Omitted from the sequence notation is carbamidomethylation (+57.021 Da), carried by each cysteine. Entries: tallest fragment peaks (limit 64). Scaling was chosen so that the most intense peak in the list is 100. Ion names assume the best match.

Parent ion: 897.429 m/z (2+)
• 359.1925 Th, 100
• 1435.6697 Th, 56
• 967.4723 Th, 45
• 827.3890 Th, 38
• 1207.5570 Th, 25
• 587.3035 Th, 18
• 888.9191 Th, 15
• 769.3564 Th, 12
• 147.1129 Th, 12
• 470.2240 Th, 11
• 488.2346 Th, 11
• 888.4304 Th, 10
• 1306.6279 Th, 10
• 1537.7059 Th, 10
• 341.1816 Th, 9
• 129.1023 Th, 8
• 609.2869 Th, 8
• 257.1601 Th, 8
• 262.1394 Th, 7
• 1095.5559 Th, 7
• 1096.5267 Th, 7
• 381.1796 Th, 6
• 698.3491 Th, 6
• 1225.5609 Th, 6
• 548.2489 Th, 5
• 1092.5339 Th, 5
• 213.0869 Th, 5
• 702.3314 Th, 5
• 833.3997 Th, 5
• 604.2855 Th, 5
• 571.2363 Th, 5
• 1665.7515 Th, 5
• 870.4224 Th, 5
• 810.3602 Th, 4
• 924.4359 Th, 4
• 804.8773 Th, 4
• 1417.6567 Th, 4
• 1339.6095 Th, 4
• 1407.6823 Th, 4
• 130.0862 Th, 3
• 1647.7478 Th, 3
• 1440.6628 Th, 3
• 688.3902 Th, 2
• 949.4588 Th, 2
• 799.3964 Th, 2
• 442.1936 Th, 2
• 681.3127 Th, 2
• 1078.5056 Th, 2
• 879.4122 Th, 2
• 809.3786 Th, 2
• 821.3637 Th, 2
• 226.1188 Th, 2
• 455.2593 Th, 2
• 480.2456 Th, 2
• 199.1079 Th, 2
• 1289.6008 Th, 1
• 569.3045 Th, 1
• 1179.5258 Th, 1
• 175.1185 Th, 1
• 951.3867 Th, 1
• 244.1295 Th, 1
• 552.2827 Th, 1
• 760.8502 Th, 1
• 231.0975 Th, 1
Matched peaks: {"129.1023": "y1-H2O", "130.0862": "y1-NH3", "147.1129": "y1", "199.1079": "internal PT", "213.0869": "internal PD", "226.1188": "internal GAP", "244.1295": "y2-H2O", "257.1601": "b3", "262.1394": "y2", "341.1816": "y3-H2O", "359.1925": "y3", "381.1796": "internal PPAD", "442.1936": "internal PTNE", "455.2593": "b5", "470.2240": "y4-H2O", "480.2456": "internal PPADV", "488.2346": "y4", "552.2827": "b6-NH3", "569.3045": "b6", "571.2363": "internal PTNEE", "587.3035": "y5", "604.2855": "b12²⁺", "609.2869": "internal PPADVE", "681.3127": "b7-NH3", "698.3491": "b7", "702.3314": "y6", "760.8502": "y14-NH3²⁺", "769.3564": "y14²⁺", "799.3964": "a8", "804.8773": "y15²⁺", "809.3786": "b8-H2O", "810.3602": "b8-NH3", "827.3890": "b8", "870.4224": "y8", "888.4304": "p-H2O²⁺", "888.9191": "p-NH3²⁺", "924.4359": "b9", "949.4588": "y9-H2O", "967.4723": "y9", "1078.5056": "y10-H2O", "1092.5339": "b11", "1096.5267": "y10", "1207.5570": "b12", "1225.5609": "y11", "1289.6008": "b13-NH3", "1306.6279": "b13", "1339.6095": "y12", "1407.6823": "a14", "1417.6567": "b14-H2O", "1435.6697": "b14", "1440.6628": "y13", "1537.7059": "y14", "1647.7478": "b16", "1665.7515": "y16"}
Best hit: KGAPTNEEPPADVEPDK [99%]
Backbone bonds with an ion: 15 of 16; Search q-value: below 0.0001; Measured neutral mass: 1792.843 Da

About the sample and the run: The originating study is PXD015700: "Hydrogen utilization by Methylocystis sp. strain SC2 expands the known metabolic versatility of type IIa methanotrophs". The sample comes from Methylocystis hydrogenophila. Cell pellets lysed by sonication in 2% sodium deoxycholate with TCEP at 95 °C, alkylated with iodoacetamide, digested with LysC and trypsin, SDC removed with TFA, C18 desalted; label-free LC-MS/MS on Q Exactive. Sample details: strain: SC2; material: cells. The proteins were cleaved with trypsin. Measured on Q Exactive.